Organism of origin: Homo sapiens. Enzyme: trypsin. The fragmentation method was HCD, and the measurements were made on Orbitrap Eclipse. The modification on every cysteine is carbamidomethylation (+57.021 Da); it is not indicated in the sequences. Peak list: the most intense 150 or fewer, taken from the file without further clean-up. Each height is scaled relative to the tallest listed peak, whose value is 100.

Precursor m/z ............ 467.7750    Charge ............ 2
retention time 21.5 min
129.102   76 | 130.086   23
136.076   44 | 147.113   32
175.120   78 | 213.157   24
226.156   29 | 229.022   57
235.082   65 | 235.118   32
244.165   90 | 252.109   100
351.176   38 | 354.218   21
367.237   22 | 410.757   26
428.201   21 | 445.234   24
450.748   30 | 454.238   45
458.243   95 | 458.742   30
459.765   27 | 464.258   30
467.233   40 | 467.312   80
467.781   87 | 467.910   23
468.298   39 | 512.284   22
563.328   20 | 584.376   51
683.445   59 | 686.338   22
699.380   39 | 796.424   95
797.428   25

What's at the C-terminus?
Lysine (K)

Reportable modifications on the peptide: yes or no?
No, there is none to report.

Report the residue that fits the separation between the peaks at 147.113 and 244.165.
Spacing 97.052 -> proline (P), residue mass 97.053.

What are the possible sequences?
NHVLVQPK
Match confidence: 99%

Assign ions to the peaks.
{"129.10": "y1-H2O+", "130.09": "y1-NH3+", "147.11": "y1+", "226.16": "y2-H2O+", "235.08": "b2-NH3+", "244.17": "y2+", "252.11": "b2+", "351.18": "b3+", "410.76": "y7++", "464.26": "b4+", "563.33": "b5+", "584.38": "y5+", "683.45": "y6+"}

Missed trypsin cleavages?
There are none.

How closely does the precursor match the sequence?
m/z calculated: 467.7771. Resulting error: -4.4 ppm.

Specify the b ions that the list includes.
b2, b3, b4 and b5.